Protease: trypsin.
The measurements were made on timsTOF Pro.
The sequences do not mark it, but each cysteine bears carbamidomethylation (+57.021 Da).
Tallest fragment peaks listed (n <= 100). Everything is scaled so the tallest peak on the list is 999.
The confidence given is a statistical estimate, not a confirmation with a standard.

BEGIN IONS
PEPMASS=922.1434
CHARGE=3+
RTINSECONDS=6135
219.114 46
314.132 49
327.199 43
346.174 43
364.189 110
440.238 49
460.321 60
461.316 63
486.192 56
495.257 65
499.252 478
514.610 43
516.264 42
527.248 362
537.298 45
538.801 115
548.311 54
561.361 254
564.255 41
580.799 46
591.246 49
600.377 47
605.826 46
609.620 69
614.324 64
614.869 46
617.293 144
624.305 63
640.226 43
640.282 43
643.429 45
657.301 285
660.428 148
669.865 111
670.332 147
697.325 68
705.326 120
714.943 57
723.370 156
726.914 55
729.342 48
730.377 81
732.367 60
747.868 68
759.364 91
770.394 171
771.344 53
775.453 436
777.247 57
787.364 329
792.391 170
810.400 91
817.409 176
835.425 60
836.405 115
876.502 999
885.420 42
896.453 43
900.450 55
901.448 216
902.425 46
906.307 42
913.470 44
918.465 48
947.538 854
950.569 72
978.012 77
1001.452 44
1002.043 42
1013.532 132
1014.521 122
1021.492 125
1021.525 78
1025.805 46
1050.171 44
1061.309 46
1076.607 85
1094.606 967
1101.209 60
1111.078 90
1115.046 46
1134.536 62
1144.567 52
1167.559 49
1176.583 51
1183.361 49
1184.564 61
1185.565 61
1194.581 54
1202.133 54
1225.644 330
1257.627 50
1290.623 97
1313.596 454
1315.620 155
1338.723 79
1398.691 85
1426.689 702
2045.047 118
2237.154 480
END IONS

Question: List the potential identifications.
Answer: ISYYPVSPNYEILMFATDVTSIIK, high, 99%

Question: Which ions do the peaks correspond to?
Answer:
219.11 int(FA)
346.17 b3-H2O
364.19 b3
495.26 int(PVSPN)
499.25 a4
527.25 b4
538.80 y10-H2O++
561.36 y5
617.29 int(PNYEI)
624.31 b5
660.43 y6
669.87 y12++
723.37 b6
730.38 int(PNYEIL)
775.45 y7
792.39 b7-H2O
810.40 b7
876.50 y8
947.54 y9
978.01 y17++
1021.49 b9
1021.53 y18++
1076.61 y10-H2O
1094.61 y10
1111.08 y20-NH3++
1184.56 b10
1185.57 b10 M+1
1225.64 y11
1313.60 b11
1338.72 y12
1398.69 a12
1426.69 b12

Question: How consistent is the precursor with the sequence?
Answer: Theoretical m/z = 922.1433, thus error = +0.1 ppm.